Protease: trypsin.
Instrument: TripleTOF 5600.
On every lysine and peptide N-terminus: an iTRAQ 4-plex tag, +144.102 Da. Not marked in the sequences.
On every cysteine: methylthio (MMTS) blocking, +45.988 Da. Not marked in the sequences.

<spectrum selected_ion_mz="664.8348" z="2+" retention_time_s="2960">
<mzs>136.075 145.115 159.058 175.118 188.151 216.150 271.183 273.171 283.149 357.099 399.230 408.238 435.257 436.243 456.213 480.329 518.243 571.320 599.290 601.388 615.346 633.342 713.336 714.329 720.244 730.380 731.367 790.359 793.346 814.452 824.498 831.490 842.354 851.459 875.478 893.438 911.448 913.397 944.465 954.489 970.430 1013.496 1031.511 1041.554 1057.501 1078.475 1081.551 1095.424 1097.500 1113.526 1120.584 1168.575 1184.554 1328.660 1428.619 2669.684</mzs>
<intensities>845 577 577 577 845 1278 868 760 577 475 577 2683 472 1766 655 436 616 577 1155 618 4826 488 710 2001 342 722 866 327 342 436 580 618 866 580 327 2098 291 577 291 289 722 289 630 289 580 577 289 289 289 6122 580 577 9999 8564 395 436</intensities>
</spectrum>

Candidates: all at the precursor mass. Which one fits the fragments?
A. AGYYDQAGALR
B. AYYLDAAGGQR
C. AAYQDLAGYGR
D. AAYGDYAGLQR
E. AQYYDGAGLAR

It's A: AGYYDQAGALR.

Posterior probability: 0.99
Assigned peaks: 136.075 immonium Y; 175.118 y1; 188.151 a1; 216.150 b1; 273.171 b2; 399.230 y4-NH3; 408.238 a3; 599.290 b4; 615.346 y6; 714.329 b5; 730.380 y7; 893.438 y8; 913.397 b7; 970.430 b8; 1113.526 y10; 1328.660 precursor